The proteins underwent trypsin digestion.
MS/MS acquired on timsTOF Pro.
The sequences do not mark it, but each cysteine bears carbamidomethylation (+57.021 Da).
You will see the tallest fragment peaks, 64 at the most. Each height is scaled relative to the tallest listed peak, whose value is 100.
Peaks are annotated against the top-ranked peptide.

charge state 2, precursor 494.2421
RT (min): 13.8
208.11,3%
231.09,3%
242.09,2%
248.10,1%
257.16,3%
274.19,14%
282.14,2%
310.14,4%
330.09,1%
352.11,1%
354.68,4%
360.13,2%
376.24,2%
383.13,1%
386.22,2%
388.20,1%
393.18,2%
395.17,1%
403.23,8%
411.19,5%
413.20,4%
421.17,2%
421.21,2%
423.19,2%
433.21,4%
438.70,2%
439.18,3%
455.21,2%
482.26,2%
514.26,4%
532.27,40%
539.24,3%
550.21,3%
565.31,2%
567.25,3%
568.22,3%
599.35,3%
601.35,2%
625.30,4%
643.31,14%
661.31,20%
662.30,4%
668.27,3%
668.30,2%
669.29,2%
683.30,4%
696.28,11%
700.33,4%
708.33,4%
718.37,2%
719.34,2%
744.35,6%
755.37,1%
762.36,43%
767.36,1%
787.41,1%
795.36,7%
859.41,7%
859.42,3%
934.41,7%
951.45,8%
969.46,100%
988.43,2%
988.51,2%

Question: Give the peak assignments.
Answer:
274.19	y2 +VR
403.23	y3 +E
532.27	y4 +E
661.31	y5 +E
762.36	y6 +T
859.42	y7 +P
257.16	y2-NH3
514.26	y4-H2O
643.31	y5-H2O
744.35	y6-H2O
421.21	y7-H2O++
208.11	b2-H2O
310.14	b3-NH3
439.18	b4-NH3
568.22	b5-NH3
696.28	b6-H2O

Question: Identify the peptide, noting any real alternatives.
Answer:
1. QPTEEEVR (99%)

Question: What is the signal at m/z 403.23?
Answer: m/z 403.23 represents y3, namely the last 3 residues (EVR), charge 1+.

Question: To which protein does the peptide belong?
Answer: Bifunctional purine biosynthesis protein PurH (purH, Q9ABY4), residues 408 to 415.

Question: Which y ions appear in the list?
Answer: y2, y3, y4, y5, y6 and y7.

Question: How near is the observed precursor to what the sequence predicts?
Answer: Computed m/z 494.2407, giving +2.8 ppm error.